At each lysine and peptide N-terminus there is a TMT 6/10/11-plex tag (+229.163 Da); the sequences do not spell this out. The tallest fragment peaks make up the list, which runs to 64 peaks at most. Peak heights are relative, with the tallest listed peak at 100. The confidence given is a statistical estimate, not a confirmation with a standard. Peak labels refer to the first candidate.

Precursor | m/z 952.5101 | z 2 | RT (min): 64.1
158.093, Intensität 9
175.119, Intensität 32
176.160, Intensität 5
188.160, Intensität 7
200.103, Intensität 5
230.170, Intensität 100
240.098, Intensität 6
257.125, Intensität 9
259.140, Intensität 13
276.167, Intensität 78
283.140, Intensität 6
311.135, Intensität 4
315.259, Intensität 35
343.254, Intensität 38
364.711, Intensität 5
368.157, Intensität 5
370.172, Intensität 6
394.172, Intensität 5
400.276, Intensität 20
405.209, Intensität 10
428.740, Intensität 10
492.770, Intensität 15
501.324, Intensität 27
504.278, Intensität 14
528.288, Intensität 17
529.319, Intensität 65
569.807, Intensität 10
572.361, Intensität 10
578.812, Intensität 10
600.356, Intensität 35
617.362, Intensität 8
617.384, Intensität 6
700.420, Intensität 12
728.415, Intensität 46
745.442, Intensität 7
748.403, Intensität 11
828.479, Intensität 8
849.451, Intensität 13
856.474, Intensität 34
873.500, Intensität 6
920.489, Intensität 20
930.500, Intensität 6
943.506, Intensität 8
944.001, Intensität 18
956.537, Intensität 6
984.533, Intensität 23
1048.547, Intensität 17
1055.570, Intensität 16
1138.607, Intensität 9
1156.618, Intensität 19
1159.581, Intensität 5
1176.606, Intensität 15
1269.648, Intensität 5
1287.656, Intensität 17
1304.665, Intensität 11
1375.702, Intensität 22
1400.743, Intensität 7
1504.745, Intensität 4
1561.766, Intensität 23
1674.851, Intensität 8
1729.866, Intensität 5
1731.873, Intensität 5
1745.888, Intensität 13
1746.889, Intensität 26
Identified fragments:
whole tag: 230.170
y2: 276.167
b3: 529.319
b5: 728.415
b1: 343.254
a1: 315.259
b4: 600.356
b6: 856.474
y1: 175.119
a3: 501.324
y14: 1561.766
b7: 984.533
y12: 1375.702
y8: 920.489
b2: 400.276
b9: 1156.618
parent-NH3++: 944.001
y9: 1048.547
b10: 1287.656
b8: 1055.570
y10: 1176.606
y4: 504.278
y7: 849.451
y2-NH3: 259.140
a5: 700.420
y11: 1304.665
y6: 748.403
a4: 572.361
y3: 405.209
y1-NH3: 158.093
b9-H2O: 1138.607
internal-QQ: 257.125
y5: 617.362
a6: 828.479
parent-H2O++: 943.506
b11: 1400.743
a7: 956.537
b10-H2O: 1269.648
y10-NH3: 1159.581
internal-AQ: 200.103
y13: 1504.745
Rank 1: LGEAQQQATMIVETR
Posterior probability: 0.99
Mods: only the fixed ones; Elemental formula: C77[13C]4H139N22[15N]O27S; Theoretical neutral mass: 1903.0036 Da; Intensity explained: 82%; Backbone bonds with an ion: 14 of 14; Residues the ladder does not order: none

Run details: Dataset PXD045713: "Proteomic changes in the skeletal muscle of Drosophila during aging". The biological source of the sample is Drosophila melanogaster. Protein digestion was performed with trypsin. Recorded with HCD fragmentation (instrument: Orbitrap Fusion).